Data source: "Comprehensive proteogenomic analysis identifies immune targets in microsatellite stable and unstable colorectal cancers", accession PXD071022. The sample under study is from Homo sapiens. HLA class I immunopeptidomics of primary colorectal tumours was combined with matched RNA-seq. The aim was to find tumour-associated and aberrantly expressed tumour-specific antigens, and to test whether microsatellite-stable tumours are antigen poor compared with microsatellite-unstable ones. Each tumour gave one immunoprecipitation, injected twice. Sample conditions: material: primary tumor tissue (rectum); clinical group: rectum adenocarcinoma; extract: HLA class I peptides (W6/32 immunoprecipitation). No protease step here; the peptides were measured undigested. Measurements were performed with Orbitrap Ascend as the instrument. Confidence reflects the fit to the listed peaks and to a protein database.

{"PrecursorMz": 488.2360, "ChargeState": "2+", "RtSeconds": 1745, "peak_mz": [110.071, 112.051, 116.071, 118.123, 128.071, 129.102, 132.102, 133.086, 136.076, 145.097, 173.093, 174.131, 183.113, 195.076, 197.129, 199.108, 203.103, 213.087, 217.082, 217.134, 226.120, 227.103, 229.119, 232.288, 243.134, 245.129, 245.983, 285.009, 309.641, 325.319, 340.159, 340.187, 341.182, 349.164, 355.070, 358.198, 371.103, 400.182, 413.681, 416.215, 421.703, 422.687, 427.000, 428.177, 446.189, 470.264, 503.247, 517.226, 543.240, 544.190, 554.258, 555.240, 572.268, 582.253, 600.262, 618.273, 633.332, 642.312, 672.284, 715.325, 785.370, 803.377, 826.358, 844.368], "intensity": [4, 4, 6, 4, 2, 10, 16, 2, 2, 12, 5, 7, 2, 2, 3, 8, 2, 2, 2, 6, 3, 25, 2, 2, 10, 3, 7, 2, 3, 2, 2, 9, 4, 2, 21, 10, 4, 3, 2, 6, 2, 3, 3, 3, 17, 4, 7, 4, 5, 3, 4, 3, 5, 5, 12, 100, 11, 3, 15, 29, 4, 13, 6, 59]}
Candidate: TAKDSDPEL (99%)
PTMs: none
Elemental formula: C40H66N10O18
Calculated mass: 974.4557 Da
Matched intensity: 67%
Cleavages seen: 6 of 8
Neutral mass: 974.457 Da
Residues the ladder does not order: T1-A2, K3-D4
Identified fragments: 132.102 -> y1, 145.097 -> a2, 173.093 -> b2, 199.108 -> PE-CO internal, 213.087 -> DP internal, 227.103 -> PE internal, 243.134 -> y2-H2O, 309.641 -> b6++, 340.187 -> y3-H2O, 349.164 -> b7-H2O++, 358.198 -> y3, 413.681 -> b8-H2O++, 416.215 -> b4, 422.687 -> b8++, 446.189 -> KDSD internal, 503.247 -> b5, 600.262 -> b6-H2O, 618.273 -> b6, 715.325 -> b7, 785.370 -> y7-H2O, 803.377 -> y7, 826.358 -> b8-H2O, 844.368 -> b8